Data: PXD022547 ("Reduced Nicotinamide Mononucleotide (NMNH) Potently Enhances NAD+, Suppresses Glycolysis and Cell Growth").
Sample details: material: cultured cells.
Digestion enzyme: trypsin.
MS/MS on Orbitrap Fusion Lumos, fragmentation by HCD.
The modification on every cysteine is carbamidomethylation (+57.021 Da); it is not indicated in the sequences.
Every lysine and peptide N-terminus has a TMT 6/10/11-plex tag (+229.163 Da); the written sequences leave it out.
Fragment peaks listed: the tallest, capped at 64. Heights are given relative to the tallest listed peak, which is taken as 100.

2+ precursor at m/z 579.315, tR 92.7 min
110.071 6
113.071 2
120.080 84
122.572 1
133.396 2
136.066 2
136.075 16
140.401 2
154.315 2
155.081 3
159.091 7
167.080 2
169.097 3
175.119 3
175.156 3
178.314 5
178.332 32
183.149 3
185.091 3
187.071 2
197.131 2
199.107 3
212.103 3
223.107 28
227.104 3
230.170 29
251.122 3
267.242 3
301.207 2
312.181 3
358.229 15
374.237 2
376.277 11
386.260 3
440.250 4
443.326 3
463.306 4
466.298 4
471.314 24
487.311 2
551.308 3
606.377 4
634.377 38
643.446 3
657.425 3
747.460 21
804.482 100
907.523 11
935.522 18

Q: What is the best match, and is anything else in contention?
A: QLYLGMFG
Probability correct: 99%
Other contenders: nothing close

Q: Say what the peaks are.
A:
804.482  b5
120.080  imm. F
634.377  b3
230.170  tag ion
223.107  y2
471.314  b2
747.460  b4
935.522  b6
136.075  imm. Y
358.229  b1
907.523  a6
606.377  a3

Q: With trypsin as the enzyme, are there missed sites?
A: No.

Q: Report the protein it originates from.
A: Tetratricopeptide repeat protein 9C (TTC9C, Q8N5M4), residues 164 to 171.

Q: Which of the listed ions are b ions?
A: b1, b2, b3, b4, b5 and b6.

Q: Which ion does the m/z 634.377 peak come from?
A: The ion b3 accounts for m/z 634.377: the first 3 residues (QLY), charge 1+.